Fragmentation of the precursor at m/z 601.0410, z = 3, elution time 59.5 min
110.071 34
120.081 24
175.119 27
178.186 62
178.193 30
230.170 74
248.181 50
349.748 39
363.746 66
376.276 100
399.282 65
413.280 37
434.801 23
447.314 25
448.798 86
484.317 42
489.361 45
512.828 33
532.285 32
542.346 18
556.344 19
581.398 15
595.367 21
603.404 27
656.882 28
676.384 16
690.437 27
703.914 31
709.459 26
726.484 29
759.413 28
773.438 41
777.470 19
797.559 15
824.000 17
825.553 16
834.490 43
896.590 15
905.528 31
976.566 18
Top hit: (tmt)-RVIQVAAGSSNLK(tmt)
P(correct): 99%
Elemental formula: C73[13C]8H143N21[15N]2O22
Theoretical neutral mass: 1800.0987 Da
Precursor error: +1.4 ppm
Share of listed intensity explained: 60%
Bond coverage: 9 of 12
Source protein: Aldehyde dehydrogenase, mitochondrial (ALDH2, P05091)
Cleavage: one end was not made by the enzyme
Order not shown by the fragments: R1-Q4
Peak identities: tag ion at 230.17; b4^2 at 363.75; y1 at 376.28; b5^2 at 413.28; b6^2 at 448.80; b7^2 at 484.32; y2 at 489.36; b8^2 at 512.83; b9^2 at 556.34; b3-17 at 581.40; precursor-17^3 at 595.37; y3 at 603.40; b11^2 at 656.88; y4 at 690.44; b4-17 at 709.46; b4 at 726.48; y5 at 777.47; a5 at 797.56; b5 at 825.55; y6 at 834.49; b6 at 896.59; y7 at 905.53; y8 at 976.57

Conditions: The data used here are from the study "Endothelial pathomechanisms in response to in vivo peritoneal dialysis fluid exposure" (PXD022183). Biological source: Homo sapiens. Proteins were cut into peptides with trypsin. MS instrument: Q Exactive | fragmentation: HCD.